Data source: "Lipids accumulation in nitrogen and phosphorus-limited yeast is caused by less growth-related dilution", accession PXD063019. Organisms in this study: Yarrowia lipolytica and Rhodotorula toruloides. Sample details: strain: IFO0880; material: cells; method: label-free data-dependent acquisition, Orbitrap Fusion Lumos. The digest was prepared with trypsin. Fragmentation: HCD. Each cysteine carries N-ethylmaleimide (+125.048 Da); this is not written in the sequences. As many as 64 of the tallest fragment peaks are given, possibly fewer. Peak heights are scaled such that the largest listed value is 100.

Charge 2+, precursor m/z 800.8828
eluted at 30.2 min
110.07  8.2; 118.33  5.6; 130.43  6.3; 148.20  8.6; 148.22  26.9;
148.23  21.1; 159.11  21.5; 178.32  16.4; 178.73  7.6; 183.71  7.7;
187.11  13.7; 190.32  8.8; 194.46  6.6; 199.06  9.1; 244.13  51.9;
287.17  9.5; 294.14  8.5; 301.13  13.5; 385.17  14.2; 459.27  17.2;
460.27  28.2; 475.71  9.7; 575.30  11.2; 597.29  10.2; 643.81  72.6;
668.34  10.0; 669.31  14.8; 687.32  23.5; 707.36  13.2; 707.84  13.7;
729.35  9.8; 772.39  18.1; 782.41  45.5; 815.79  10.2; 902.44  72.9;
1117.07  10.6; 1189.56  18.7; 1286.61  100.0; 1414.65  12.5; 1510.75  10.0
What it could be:
* SVGAPSAEPHASESFK (probable, 90%)
Modifications: none
Matched intensity: 53%
Bonds covered: 7 of 15
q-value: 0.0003
Cleavage: one end was not made by the enzyme
Order not shown by the fragments: S1-V2, S6-E8, P9-H10, S12-K16
Peaks accounted for: 110.07 immonium H, 159.11 a2, 187.11 b2, 244.13 b3, 385.17 int PSAE, 597.29 y5, 643.81 y12^2, 668.34 y6, 707.84 y14^2, 902.44 y8, 1189.56 y11, 1286.61 y12, 1414.65 y14